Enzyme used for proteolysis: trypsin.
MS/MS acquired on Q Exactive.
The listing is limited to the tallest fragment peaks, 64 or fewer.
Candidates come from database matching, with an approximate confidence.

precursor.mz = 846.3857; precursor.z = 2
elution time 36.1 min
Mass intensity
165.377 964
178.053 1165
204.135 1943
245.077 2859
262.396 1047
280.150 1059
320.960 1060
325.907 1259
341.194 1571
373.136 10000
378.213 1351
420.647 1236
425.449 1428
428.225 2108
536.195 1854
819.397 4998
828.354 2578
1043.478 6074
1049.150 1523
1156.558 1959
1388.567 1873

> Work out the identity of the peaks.
* 204.135 = y2
* 245.077 = b2
* 341.194 = y3
* 373.136 = b3
* 428.225 = y4
* 536.195 = b4
* 819.397 = y7
* 1043.478 = y9
* 1156.558 = y10

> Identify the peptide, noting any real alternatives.
DEQYISHYEVSHGK
Match confidence: 99%

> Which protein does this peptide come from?
Complement C4 (LOC106573398, A0ABM3EVL7), residues 1490 to 1503.